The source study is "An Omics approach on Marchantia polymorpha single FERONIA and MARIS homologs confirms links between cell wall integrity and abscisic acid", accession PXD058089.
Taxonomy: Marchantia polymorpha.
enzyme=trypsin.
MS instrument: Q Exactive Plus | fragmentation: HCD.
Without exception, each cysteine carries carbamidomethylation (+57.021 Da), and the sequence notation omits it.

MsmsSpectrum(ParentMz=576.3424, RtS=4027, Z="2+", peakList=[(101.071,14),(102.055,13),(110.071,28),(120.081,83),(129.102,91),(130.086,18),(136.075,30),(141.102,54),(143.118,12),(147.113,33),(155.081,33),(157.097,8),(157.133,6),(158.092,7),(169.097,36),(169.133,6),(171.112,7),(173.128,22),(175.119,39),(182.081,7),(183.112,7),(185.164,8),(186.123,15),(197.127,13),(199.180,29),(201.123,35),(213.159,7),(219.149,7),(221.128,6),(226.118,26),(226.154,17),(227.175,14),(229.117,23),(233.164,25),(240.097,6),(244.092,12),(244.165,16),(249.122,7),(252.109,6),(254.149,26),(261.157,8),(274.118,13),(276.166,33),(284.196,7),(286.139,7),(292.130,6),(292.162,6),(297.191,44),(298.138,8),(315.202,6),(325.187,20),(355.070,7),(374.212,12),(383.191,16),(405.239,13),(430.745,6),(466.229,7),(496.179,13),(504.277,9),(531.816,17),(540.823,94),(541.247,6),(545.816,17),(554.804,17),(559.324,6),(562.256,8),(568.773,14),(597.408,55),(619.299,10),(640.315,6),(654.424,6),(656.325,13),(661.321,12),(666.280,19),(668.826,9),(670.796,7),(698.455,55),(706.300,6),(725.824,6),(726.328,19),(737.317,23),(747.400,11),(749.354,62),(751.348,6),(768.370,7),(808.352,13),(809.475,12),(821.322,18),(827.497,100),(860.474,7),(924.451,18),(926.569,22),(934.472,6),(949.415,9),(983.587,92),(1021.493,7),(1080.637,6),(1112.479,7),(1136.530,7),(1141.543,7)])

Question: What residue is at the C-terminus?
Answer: R (arginine).

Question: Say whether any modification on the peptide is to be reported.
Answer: Yes, modified as follows: deamidation on Q5.

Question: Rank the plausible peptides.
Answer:
  APGVQ[Deamidated]TPLIVR, secure

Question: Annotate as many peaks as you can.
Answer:
| m/z | ion |
|---|---|
| 827.497 | y7 |
| 540.823 | y10 2+ |
| 983.587 | y9 |
| 698.455 | y6 |
| 597.408 | y5 |
| 141.102 | a2 |
| 297.191 | a4 |
| 175.119 | y1 |
| 169.097 | b2 |
| 226.118 | b3 |
| 254.149 | internal-PGV |
| 926.569 | y8 |
| 325.187 | b4 |
| 531.816 | y10-H2O 2+ |
| 383.191 | internal-PGVQ[Deamidated] |
| 747.400 | b8-H2O |
| 158.092 | y1-NH3 |
| 286.139 | internal-GVQ[Deamidated] |
| 1080.637 | y10 |

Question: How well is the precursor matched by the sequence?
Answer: m/z (calc) = 576.3428; error = -0.7 ppm.

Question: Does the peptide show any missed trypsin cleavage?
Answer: No missed cleavages.

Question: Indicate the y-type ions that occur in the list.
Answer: y1, y5, y6, y7, y8, y9 and y10.

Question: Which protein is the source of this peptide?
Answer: Catalase (AXG93_3415s1390, A0A176WER9), residues 157 to 167; number of other genes with the same peptide: 1.